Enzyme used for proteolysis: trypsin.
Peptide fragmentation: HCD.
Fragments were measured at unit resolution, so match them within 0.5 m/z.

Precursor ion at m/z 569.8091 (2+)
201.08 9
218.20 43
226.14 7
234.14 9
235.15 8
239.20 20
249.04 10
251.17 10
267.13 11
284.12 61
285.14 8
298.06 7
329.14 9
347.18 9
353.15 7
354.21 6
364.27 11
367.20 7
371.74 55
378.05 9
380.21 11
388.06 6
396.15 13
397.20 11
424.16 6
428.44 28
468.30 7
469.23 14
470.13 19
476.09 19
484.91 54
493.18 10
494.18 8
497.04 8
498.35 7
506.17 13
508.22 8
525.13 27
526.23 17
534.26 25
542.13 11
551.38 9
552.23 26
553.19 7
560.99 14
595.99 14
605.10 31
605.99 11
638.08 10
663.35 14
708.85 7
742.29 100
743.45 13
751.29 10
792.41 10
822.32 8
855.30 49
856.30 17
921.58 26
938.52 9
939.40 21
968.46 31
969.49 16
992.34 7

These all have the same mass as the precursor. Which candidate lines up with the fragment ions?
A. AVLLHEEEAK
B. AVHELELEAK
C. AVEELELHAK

A, that is, AVLLHEEEAK. The b and y ion matches total 18 for A, 10 for B and 9 for C.

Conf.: 99%
Fragment annotation:
201.08 y2-17
218.20 y2
284.12 b3
329.14 y3-18
347.18 y3
371.74 y6^2
397.20 b4
428.44 y7^2
476.09 y4
484.91 y8^2
534.26 b5
560.99 p-18^2
605.10 y5
605.99 y5 isotope
663.35 b6
742.29 y6
743.45 y6 isotope
792.41 b7
855.30 y7
856.30 y7 isotope
968.46 y8
969.49 y8 isotope
992.34 b9